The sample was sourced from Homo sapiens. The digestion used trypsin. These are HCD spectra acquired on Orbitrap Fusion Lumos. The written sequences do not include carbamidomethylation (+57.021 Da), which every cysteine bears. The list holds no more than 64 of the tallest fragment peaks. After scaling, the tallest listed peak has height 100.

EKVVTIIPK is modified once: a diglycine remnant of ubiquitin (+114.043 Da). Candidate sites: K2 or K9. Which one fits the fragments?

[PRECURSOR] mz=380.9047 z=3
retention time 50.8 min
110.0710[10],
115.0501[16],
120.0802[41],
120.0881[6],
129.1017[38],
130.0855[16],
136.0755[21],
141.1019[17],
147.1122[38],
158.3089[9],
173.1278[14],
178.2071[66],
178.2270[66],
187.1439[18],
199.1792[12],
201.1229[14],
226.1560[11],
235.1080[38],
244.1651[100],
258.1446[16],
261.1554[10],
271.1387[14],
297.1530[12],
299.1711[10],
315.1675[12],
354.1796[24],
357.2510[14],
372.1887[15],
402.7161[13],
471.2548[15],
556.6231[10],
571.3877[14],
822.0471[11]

Site assignment: K2 (EK[GG]VVTIIPK). y1 at 147.1122, y2 at 244.1651 and b2 at 372.1887 can be matched with the modification on K2, but not with it on K9.

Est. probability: 99%
Annotation: 244.17 [y2]; 147.11 [y1]; 129.10 [y1-H2O]; 354.18 [b2-H2O]; 130.09 [y1-NH3]; 372.19 [b2]; 471.25 [b3]; 357.25 [y3]; 571.39 [y5]; 226.16 [y2-H2O]